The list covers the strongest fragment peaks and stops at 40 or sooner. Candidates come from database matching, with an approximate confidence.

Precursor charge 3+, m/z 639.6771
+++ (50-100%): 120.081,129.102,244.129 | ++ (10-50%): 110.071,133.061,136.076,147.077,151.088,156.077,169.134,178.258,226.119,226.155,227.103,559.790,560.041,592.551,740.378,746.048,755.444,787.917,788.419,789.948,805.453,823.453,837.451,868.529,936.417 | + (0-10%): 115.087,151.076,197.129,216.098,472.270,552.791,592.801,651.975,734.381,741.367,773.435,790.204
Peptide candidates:
* VPKAM(ox)DYDLLLRLEPQ, probability 90%
Modified residues: oxidation on M5; Elemental formula: C86H141N21O26S; Theoretical neutral mass: 1916.0077 Da; Explained intensity: 32%; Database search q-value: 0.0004; Protein's organism: Homo sapiens; Precursor neutral mass: 1916.009 Da; Order taken from the database: V1-P2, K3-D8, L11-E14
Explained peaks: 147.077: y1, 244.129: y2, 755.444: y6, 868.529: y7, 197.129: b2, 936.417: b8, 837.451: b14++, 226.119: y2-H2O, 227.103: y2-NH3, 169.134: a2, 136.076: imm Y

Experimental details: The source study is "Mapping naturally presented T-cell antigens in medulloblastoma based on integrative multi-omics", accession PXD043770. Organism(s): Homo sapiens. Tissue lysed in CHAPS buffer; HLA-I (W6/32) and HLA-II (Tü39/L243) immunoaffinity purification, TFA elution, ultrafiltration; some ZipTip C18 desalted, others direct injection; label-free DDA on Orbitrap Fusion Lumos. The sample: material: brain tumor tissue; clinical group: medulloblastoma; extract: HLA class II immunoprecipitation (Tü39 and L243). Was there a digestion step? No, the peptides were measured without protease treatment. Acquisition details: instrument Orbitrap Fusion Lumos, fragmentation HCD.